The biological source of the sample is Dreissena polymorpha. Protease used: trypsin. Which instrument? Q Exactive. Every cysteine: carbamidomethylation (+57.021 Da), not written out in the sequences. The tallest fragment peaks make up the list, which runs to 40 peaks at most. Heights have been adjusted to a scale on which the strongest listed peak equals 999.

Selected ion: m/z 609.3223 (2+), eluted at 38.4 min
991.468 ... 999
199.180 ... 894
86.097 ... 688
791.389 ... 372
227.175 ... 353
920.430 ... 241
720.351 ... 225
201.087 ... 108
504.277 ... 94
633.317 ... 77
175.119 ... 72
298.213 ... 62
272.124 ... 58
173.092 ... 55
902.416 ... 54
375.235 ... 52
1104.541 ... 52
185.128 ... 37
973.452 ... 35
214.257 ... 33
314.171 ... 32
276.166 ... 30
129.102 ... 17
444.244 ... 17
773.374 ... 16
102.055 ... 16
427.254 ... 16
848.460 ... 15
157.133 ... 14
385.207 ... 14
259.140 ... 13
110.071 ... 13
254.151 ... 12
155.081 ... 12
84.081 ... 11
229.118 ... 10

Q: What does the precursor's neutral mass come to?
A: The value is 1216.630 Da, the product of (m/z − 1.00728) and 2.

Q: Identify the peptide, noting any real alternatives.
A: LIAEASEEVTR
Estimated probability: 0.99
Also possible: none

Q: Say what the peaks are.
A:
ion	m/z
L/I immonium	86.10
E immonium	102.06
IA-CO internal	157.13
AE-CO internal	173.09
y1	175.12
IA internal	185.13
a2	199.18
AE internal	201.09
b2	227.18
EV internal	229.12
y2-NH3	259.14
AEA internal	272.12
y2	276.17
b3	298.21
IAE internal	314.17
y3	375.24
IAEA internal	385.21
b4	427.25
y4	504.28
y5	633.32
y6	720.35
y7-H2O	773.37
y7	791.39
y8-H2O	902.42
y8	920.43
y9-H2O	973.45
y9	991.47
y10	1104.54